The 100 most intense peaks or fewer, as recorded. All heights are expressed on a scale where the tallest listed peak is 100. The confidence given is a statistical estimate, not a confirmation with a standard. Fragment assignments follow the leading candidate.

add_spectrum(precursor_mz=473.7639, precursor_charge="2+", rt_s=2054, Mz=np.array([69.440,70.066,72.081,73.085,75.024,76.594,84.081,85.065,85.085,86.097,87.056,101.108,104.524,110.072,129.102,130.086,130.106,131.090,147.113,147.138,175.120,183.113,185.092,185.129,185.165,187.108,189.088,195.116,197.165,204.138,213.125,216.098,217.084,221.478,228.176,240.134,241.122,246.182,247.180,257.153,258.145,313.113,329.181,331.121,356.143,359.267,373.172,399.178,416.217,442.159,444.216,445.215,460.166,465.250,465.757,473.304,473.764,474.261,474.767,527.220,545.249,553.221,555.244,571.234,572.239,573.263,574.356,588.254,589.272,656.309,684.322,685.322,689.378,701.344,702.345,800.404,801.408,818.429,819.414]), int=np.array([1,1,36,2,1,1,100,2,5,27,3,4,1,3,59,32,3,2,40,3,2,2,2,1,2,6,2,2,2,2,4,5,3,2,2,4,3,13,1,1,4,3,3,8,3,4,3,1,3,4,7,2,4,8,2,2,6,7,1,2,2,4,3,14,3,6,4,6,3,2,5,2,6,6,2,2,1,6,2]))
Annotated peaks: 147.113 y1, 246.182 y2, 359.267 y3, 574.356 y5, 689.378 y6, 818.429 y7, 258.145 b2, 373.172 b3, 588.254 b5, 701.344 b6, 800.404 b7, 129.102 y1-H2O, 130.086 y1-NH3, 240.134 b2-H2O, 241.122 b2-NH3, 356.143 b3-NH3, 571.234 b5-NH3, 684.322 b6-NH3, 101.108 a1, 465.250 precursor-NH3(2+), 473.764 precursor(2+), 189.088 DT-CO internal, 216.098 TN internal, 217.084 DT internal, 329.181 TNL internal, 460.166 EDTN internal, 72.081 imm V, 84.081 imm K-NH3, 86.097 imm L/I, 87.056 imm N, 73.085 imm V iso1, 85.085 imm K-NH3 iso1, 130.106 y1-H2O iso1, 131.090 y1-NH3 iso1, 572.239 b5-NH3 iso1, 685.322 b6-NH3 iso1, 702.345 b6 iso1, 801.408 b7 iso1
Matches: {"KEDTNLVK": "99%"}
Modifications: none; Formula: C40H71N11O15; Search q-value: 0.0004; Protein match: Amino acid ABC transporter, amino acid-binding protein (aatB, A0A0H2ZLG0); Protein positions: 235-242; Measured neutral mass: 945.513 Da; Stretches of unproven order: T4-N5

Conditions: The study covers Streptococcus pneumoniae TIGR4 and Streptococcus pneumoniae D39. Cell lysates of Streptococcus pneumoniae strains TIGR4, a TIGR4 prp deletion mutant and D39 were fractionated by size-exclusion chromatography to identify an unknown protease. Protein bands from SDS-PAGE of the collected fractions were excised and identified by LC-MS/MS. Digestion protease: trypsin. The mass spectrometer used was Q Exactive HF, with HCD as the fragmentation method.